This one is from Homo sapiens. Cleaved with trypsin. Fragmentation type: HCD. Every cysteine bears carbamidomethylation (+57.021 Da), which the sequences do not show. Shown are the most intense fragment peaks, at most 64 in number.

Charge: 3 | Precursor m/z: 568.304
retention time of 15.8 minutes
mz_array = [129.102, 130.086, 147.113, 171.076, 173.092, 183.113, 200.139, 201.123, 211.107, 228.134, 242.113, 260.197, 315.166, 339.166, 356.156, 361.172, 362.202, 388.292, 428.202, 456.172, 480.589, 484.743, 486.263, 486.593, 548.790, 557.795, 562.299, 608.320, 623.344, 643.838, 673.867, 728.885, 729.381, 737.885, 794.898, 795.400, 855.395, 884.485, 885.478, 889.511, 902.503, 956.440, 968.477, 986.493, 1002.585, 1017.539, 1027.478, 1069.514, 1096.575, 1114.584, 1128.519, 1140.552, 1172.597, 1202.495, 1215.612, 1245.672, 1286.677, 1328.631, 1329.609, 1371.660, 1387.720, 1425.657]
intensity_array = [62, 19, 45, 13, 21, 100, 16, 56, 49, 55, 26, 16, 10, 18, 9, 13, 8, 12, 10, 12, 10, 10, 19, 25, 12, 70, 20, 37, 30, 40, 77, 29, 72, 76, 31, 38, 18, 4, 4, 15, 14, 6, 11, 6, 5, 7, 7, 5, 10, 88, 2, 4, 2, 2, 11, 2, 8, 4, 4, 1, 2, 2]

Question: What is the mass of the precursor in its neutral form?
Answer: The m/z less the proton mass (1.00728), all multiplied by 3, is 1701.890 Da.

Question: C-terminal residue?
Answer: Lysine, written K.

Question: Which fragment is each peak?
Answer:
147.113: y1 +K
362.202: y3 +SQ
889.511: y8
1002.585: y9 +L
1245.672: y11 +NE
623.344: y11²⁺
673.867: y12²⁺ +T
737.885: y13²⁺ +Q
129.102: y1-H2O
130.086: y1-NH3
173.092: y3-NH3²⁺
728.885: y13-H2O²⁺
729.381: y13-NH3²⁺
211.107: b2-H2O
339.166: b3-H2O
201.123: a2
562.299: precursor-H2O³⁺

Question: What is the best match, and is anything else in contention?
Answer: EVQTNELKAEKASQK
Estimated probability: 98%
Further peaks fit a co-eluting peptide: INSTATPDQDRDKIK, 3+, precursor 567.96. Ions: b2 228.134, y2 260.197, b3 315.166, y3 388.292, y7 902.503, y9 1114.584, y12 1387.720